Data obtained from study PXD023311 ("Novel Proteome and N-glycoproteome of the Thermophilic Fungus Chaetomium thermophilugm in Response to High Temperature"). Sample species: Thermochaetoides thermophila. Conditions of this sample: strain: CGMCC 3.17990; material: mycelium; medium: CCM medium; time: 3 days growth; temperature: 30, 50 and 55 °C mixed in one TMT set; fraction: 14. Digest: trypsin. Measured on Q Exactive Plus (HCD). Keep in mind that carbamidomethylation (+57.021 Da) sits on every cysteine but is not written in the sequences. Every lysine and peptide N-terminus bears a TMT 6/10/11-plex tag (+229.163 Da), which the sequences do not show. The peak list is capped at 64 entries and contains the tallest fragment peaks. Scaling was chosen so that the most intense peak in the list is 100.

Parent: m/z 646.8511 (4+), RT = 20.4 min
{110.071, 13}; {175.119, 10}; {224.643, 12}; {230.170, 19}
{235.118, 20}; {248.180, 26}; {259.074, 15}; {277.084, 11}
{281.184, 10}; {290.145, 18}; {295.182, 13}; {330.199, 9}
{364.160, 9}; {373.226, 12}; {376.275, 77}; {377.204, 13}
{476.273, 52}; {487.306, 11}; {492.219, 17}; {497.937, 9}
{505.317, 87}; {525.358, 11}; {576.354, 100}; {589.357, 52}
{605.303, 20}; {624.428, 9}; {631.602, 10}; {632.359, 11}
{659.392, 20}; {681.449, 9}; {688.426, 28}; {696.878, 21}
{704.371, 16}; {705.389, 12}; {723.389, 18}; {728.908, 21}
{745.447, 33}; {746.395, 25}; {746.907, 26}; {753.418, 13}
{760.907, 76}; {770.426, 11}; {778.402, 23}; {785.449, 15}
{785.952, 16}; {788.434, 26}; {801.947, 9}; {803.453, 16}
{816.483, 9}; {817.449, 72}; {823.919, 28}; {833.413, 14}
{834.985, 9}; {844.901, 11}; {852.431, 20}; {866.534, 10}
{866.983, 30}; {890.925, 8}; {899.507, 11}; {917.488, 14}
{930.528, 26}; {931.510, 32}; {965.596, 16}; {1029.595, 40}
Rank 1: M[Oxidation]VLVGAGGVPHEQLVEM[Oxidation]AEK
P(correct): 99%
PTMs: oxidation on M1 and oxidation on M17 | Theoretical neutral mass: 2583.3806 Da | Error: -2.1 ppm | Intensity explained: 74% | Bond coverage: 17 of 19 | Protein: mitochondrial processing peptidase (CTHT_0055060, G0SBW8) | Location: 260-279 | Taxon: Chaetomium thermophilum
Peaks accounted for: 110.071 (immonium H); 230.170 (cleaved tag); 235.118 (int PH); 259.074 (int EM[Oxidation]-H2O); 277.084 (int EM[Oxidation]); 364.160 (int PHE); 376.275 (y1+); 377.204 (b1+); 476.273 (b2+); 487.306 (y2-H2O+); 492.219 (int PHEQ); 505.317 (y2+); 525.358 (b3-CH4SO+); 576.354 (y3+); 589.357 (b3+); 605.303 (int PHEQL); 624.428 (b4-CH4SO+); 632.359 (b11++); 659.392 (y4-CH4SO+); 681.449 (b5-CH4SO+); 688.426 (b4+); 696.878 (b12++); 704.371 (int PHEQLV); 723.389 (y4+); 745.447 (b5+); 760.907 (b13++); 778.402 (y11++); 788.434 (y5-CH4SO+); 816.483 (b6+); 817.449 (b14++); 852.431 (y5+); 866.534 (b8-CH4SO+); 866.983 (b15++); 930.528 (b8+); 931.510 (b16++); 965.596 (b9-CH4SO+); 1029.595 (b9+)